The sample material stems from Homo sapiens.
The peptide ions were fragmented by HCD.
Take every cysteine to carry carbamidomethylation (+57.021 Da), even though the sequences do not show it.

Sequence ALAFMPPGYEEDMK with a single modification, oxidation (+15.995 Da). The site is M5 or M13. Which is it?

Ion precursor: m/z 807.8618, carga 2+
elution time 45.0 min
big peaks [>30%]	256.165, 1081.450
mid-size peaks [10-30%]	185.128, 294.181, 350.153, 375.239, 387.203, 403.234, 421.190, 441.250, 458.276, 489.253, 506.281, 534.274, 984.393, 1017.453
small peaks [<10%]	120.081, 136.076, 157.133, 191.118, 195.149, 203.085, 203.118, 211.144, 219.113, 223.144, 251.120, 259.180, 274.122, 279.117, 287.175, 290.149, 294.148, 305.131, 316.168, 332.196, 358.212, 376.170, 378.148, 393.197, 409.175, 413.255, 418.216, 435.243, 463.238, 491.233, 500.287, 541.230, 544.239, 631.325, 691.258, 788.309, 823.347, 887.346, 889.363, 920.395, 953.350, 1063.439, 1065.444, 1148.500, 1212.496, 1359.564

M13 carries the modification: ALAFMPPGYEEDM[+15.9949]K. Ion evidence (b5 at 534.274, y8 at 984.393 and y9 at 1081.450) fits M13, not M5.

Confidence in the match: very strong
Peaks accounted for:
| m/z | ion |
|---|---|
| 120.081 | Imm-F |
| 136.076 | Imm-Y |
| 157.133 | a2 |
| 185.128 | b2 |
| 191.118 | internal AF-CO |
| 219.113 | internal AF |
| 251.120 | internal FM-CO |
| 256.165 | b3 |
| 279.117 | internal FM |
| 294.148 | y2 |
| 332.196 | internal LAF |
| 350.153 | internal AFM |
| 375.239 | a4 |
| 376.170 | internal FMP |
| 403.234 | b4 |
| 409.175 | y3 |
| 463.238 | internal LAFM |
| 506.281 | a5 |
| 534.274 | b5 |
| 541.230 | y9(2+) |
| 544.239 | internal PPGYE |
| 631.325 | b6 |
| 691.258 | internal PGYEED |
| 823.347 | y7-CH4SO |
| 887.346 | y7 |
| 920.395 | y8-CH4SO |
| 984.393 | y8 |
| 1017.453 | y9-CH4SO |
| 1063.439 | y9-H2O |
| 1081.450 | y9 |
| 1148.500 | y10-CH4SO |
| 1212.496 | y10 |
| 1359.564 | y11 |